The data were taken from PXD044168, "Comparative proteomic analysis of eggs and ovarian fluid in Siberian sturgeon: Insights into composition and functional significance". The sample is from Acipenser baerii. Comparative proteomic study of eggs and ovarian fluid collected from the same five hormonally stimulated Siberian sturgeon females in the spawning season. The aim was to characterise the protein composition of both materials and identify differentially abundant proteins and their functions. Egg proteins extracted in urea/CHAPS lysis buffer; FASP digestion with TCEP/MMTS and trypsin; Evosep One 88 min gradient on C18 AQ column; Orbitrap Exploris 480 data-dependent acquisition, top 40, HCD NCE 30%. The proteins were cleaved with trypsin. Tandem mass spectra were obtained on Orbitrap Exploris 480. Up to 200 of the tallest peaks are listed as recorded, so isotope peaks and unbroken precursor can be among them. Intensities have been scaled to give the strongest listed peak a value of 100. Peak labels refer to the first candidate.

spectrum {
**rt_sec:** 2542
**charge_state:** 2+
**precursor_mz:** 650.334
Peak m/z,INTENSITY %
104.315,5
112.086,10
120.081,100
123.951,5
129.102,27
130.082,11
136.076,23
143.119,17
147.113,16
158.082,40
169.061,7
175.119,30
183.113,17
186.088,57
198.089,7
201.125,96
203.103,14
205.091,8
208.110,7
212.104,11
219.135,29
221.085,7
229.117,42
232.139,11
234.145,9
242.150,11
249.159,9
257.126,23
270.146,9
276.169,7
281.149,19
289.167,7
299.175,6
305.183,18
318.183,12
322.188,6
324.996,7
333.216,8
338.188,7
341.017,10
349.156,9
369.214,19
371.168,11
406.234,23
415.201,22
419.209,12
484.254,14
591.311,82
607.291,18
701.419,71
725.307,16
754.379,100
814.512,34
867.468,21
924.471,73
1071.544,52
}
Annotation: [(120.081, "F immonium"), (129.102, "y1-H2O"), (136.076, "Y immonium"), (147.113, "y1"), (186.088, "int(GQ)"), (201.125, "a2"), (203.103, "int(TT)"), (229.117, "b2"), (305.183, "y3"), (318.183, "int(FGL)"), (406.234, "y4"), (415.201, "b4-H2O"), (591.311, "y6"), (754.379, "y7"), (867.468, "y8"), (924.471, "y9"), (1071.544, "y10")]
Leading candidate: EVFGLYGQTTGK, secure
Modified residues: none
Explained intensity: 58%
Cleavages seen: 8 of 11
Protein: small monomeric GTPase (SAR1B, A0AAD8CYF5)
Location: 149-160
Stretches of unproven order: E1-V2, G7-Q8, T10-G11